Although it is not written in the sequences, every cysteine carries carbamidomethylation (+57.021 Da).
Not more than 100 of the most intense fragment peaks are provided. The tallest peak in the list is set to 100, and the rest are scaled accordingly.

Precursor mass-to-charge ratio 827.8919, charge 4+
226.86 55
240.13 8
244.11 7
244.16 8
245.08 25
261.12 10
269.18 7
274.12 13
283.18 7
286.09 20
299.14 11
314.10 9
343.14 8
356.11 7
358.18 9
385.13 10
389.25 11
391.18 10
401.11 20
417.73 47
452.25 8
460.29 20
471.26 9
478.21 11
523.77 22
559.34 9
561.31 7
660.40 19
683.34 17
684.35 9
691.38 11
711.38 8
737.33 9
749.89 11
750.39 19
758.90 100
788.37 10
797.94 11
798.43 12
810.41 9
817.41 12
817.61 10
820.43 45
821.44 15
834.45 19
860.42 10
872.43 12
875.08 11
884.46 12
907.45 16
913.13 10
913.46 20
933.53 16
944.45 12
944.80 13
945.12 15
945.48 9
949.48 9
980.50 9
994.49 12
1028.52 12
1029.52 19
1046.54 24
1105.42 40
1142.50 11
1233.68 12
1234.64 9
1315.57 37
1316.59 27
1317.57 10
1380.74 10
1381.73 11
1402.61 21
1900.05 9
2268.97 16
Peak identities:
y7 834.45
y7++ 417.73
y8 +N(deam) 949.48
y9 +P 1046.54
y9++ 523.77
y13++ 758.90
y24+++ 944.45
b3 +FGW 391.18
b4 +S 478.21
b8 872.43
y9-H2O 1028.52
y9-NH3 1029.52
y13-H2O++ 749.89
y13-NH3++ 750.39
int(PPY) 358.18
int(PPYIPN(deam)) 683.34
Suggested sequence: FGWSPIPSCREVTCDPPYIPN(deam)GVYSPRR - 90%
Protein match: Complement factor H (CFH, F7E3H8)
Position in protein: 262-289
Organism: Equus caballus
Precursor neutral mass: 3307.538 Da

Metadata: The material is from Equus caballus. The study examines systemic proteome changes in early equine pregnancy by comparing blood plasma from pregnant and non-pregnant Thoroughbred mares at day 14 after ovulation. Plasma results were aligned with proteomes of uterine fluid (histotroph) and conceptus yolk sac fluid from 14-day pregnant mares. Experimental condition: health: non-pregnant; time: day 14 post-ovulation. The digesting enzyme was trypsin. Tandem mass spectra were obtained by HCD.